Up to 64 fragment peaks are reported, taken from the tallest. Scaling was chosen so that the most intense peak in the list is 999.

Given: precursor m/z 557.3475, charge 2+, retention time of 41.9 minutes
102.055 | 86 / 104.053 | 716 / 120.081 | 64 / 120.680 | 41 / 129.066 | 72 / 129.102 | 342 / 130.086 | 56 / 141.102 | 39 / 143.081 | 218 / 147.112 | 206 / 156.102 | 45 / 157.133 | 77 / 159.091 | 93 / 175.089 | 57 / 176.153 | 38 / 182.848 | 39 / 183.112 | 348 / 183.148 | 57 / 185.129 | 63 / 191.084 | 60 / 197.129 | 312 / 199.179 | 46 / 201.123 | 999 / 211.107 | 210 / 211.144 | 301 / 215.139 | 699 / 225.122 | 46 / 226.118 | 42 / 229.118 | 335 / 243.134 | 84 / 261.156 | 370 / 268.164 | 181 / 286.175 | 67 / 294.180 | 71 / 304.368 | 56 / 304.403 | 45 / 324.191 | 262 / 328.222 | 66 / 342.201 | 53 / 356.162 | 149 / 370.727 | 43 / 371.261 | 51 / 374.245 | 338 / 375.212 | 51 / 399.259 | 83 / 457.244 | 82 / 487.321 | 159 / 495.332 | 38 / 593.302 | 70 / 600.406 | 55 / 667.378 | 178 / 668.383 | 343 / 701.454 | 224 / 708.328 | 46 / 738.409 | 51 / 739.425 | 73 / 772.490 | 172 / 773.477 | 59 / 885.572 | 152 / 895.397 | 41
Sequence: EVLATLILNK (high)
PTMs: none
Molecular formula: C51H92N12O15
Calculated mass: 1112.6805 Da
Error: -0.1 ppm
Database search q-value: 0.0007
Precursor neutral mass: 1112.680 Da
Order not fixed by the main ion series: E1-V2
Marked peaks: 147.11 [y1], 261.16 [y2], 487.32 [y4], 600.41 [y5], 701.45 [y6], 772.49 [y7], 885.57 [y8], 229.12 [b2], 342.20 [b3], 129.10 [y1-H2O], 130.09 [y1-NH3], 211.11 [b2-H2O], 324.19 [b3-H2O], 102.06 [a1], 201.12 [a2], 268.16 [internal LAT-H2O], 286.18 [internal LAT], 328.22 [internal TLI], 399.26 [internal LATL]

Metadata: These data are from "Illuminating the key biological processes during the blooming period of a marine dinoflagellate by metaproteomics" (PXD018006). The material is from Prorocentrum donghaiense. The proteins were cleaved with trypsin. MS instrument: Q Exactive HF | fragmentation: HCD.